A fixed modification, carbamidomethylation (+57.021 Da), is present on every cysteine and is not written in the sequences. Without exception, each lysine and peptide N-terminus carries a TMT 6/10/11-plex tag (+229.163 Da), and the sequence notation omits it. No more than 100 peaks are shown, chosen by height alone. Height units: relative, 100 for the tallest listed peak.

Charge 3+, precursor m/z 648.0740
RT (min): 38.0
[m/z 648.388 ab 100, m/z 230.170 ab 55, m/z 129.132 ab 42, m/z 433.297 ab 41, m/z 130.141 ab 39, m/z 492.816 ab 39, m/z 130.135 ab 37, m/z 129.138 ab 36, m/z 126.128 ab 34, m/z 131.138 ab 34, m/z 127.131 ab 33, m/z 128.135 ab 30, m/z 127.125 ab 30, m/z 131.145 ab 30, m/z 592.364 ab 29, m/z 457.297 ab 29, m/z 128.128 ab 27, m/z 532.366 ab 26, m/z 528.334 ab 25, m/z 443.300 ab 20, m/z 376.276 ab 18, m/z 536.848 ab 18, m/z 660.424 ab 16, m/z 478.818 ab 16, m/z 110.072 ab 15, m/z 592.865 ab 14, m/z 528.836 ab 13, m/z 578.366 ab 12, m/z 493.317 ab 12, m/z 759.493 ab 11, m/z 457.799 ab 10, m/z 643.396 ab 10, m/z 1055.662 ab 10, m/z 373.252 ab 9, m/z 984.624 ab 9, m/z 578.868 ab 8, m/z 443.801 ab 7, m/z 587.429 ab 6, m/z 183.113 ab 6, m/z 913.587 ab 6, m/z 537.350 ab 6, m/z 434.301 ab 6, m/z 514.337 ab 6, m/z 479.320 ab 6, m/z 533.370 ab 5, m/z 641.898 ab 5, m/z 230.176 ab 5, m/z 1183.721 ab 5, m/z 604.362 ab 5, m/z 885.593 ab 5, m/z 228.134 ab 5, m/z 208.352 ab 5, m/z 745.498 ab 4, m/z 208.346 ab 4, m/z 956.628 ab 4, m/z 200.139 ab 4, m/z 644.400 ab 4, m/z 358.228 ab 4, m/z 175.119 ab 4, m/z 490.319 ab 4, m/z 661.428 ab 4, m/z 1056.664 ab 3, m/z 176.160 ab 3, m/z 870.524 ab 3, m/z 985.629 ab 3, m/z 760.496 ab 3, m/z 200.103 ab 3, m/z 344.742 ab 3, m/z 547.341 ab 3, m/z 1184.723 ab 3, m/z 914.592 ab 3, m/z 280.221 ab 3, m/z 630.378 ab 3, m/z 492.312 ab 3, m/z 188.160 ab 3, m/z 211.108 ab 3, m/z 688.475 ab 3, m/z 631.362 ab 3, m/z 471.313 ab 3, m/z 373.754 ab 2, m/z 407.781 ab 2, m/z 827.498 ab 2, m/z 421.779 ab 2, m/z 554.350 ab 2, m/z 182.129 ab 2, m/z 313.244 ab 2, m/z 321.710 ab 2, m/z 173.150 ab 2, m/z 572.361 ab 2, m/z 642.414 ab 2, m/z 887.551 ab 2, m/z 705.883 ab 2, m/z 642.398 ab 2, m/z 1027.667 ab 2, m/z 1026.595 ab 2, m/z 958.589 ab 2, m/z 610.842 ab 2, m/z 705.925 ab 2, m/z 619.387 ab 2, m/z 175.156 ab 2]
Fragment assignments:
376.276 → y1 +K
433.297 → y2 +G
532.366 → y3 +V
660.424 → y4 +Q
759.493 → y5 +V
887.551 → y6 +Q
958.589 → y7 +A
587.429 → b1 +K
688.475 → b2 +T
344.742 → b2^2
745.498 → b3 +G
373.252 → b3^2
421.779 → b4^2 +P
913.587 → b5 +A
457.297 → b5^2
984.624 → b6 +A
492.816 → b6^2
1055.662 → b7 +A
528.334 → b7^2
1183.721 → b8 +Q
592.364 → b8^2
641.898 → b9^2 +V
705.925 → b10^2 +Q
642.414 → y4-H2O
643.396 → y4-NH3
870.524 → y6-NH3
885.593 → a5
956.628 → a6
1027.667 → a7
200.103 → int AQ
200.139 → int QV-CO
228.134 → int QV
230.170 → whole tag
126.128 → reporter ion
127.125 → reporter ion
127.131 → reporter ion
128.128 → reporter ion
128.135 → reporter ion
129.132 → reporter ion
129.138 → reporter ion
130.135 → reporter ion
130.141 → reporter ion
131.138 → reporter ion
131.145 → reporter ion
373.754 → b3^2 13C
434.301 → y2 13C
457.799 → b5^2 13C
493.317 → b6^2 13C
528.836 → b7^2 13C
533.370 → y3 13C
592.865 → b8^2 13C
642.398 → b9^2 13C
644.400 → y4-NH3 13C
661.428 → y4 13C
760.496 → y5 13C
914.592 → b5 13C
985.629 → b6 13C
1056.664 → b7 13C
1184.723 → b8 13C
Top hit: KTGPAAAQVQVGK [0.99]
Precursor mass error: +1.1 ppm | Bonds covered: 12 of 12 | Protein: Treacle protein (TCOF1, Q13428)

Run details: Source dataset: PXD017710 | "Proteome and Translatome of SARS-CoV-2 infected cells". The origin of the sample is Homo sapiens. Recorded for this sample: run type: fraction series; material: cells; fraction: 7. Digested with trypsin. These are HCD spectra acquired on Q Exactive HF.